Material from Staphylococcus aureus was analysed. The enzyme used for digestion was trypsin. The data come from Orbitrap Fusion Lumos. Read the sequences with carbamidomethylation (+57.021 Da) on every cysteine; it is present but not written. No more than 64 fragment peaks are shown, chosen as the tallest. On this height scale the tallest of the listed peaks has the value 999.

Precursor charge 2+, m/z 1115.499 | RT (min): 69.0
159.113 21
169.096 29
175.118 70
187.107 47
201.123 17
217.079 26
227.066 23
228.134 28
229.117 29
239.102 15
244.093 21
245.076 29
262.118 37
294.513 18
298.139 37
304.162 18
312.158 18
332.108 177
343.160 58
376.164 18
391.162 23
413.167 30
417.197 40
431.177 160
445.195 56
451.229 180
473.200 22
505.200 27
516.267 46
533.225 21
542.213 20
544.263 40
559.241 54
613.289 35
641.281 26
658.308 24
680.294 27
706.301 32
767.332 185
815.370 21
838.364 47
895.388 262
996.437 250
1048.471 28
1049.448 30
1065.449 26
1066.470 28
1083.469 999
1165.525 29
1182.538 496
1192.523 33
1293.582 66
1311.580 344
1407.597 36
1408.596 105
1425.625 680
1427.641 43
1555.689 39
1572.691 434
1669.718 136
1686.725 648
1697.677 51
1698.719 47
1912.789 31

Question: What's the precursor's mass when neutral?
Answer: It comes to 2228.983 Da, via (m/z − 1.00728) × 2.

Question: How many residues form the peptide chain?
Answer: It has 20 residues.

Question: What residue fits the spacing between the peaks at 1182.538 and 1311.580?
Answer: Gap: 129.042 | Match: glutamate (E) | Residue mass: 129.043

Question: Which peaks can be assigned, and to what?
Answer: 175.118 -> y1, 304.162 -> y2, 451.229 -> y3, 680.294 -> y5, 767.332 -> y6, 838.364 -> y7, 895.388 -> y8, 996.437 -> y9, 1083.469 -> y10, 1182.538 -> y11, 1311.580 -> y12, 1425.625 -> y13, 1572.691 -> y14, 1686.725 -> y15, 187.107 -> b2, 431.177 -> b4, 544.263 -> b5, 658.308 -> b6, 1065.449 -> y10-H2O, 1165.525 -> y11-NH3, 1293.582 -> y12-H2O, 1407.597 -> y13-H2O, 1408.596 -> y13-NH3, 1669.718 -> y15-NH3, 169.096 -> b2-H2O, 298.139 -> b3-H2O, 413.167 -> b4-H2O, 641.281 -> b6-NH3, 159.113 -> a2, 516.267 -> a5, 201.123 -> int. DI-CO, 217.079 -> int. SE, 227.066 -> int. ED-H2O, 228.134 -> int. IN, 229.117 -> int. DI, 244.093 -> int. NE, 245.076 -> int. ED, 262.118 -> int. NF, 332.108 -> int. SED, 343.160 -> int. DIN, 376.164 -> int. NFN, 391.162 -> int. FNE, 417.197 -> int. EVST, 445.195 -> int. SEDI, 505.200 -> int. NFNE

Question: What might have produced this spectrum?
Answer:
* VSEDINFNEVSTGASNDFER (0.99)

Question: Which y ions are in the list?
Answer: y1, y2, y3, y5, y6, y7, y8, y9, y10, y11, y12, y13, y14 and y15.

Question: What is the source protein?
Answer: ATP-dependent zinc metalloprotease FtsH (ftsH, A0A0E7WS66), residues 487 to 506 (shared; other genes: 1).

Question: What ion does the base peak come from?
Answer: The ion y10 gives the peak at m/z 1083.469; it corresponds to the last 10 residues (STGASNDFER), charge 1+.

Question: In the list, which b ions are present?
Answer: b2, b4, b5 and b6.